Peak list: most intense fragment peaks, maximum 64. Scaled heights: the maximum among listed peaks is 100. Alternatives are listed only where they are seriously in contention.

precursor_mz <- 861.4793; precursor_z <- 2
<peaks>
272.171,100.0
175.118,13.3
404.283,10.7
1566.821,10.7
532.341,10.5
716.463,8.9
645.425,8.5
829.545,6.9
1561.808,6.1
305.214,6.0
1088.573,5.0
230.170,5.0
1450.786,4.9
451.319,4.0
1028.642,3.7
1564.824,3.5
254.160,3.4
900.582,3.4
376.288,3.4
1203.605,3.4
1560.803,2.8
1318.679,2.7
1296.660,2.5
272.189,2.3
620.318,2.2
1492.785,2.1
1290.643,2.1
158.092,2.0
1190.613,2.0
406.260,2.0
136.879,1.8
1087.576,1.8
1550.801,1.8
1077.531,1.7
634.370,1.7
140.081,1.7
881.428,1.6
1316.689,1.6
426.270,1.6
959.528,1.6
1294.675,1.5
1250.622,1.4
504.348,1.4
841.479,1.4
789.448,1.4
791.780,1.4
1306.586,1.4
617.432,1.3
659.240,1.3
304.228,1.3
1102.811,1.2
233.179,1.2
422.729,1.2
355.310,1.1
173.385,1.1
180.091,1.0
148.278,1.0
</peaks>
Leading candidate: (tmtpro)-VQIALAQYSGDPR (99%)
PTMs: a TMTpro tag on the N-terminus; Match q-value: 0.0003; Source protein: Collagen alpha-1(XII) chain (Col12a1, Q60847); Organism: Mus musculus; Residues the ladder does not order: Y8-D11
What each peak is: 158.092 y1-NH3 | 175.118 y1 | 254.160 y2-H2O | 272.171 y2 | 305.214 cleaved tag | 376.288 a1 | 404.283 b1 | 426.270 int(QIAL) | 504.348 a2 | 532.341 b2 | 617.432 a3 | 645.425 b3 | 716.463 b4 | 829.545 b5 | 900.582 b6 | 1028.642 b7 | 1077.531 y10 | 1190.613 y11 | 1318.679 y12 | 1450.786 b11

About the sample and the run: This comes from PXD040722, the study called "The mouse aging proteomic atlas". Organism: Mus musculus. Sample details: strain: C57BL/6J; genotype: wild type; mixed in run: ages 6, 15, 24 and 30 months. Proteolysis was carried out with trypsin. What were the spectra measured on? Orbitrap Fusion Lumos.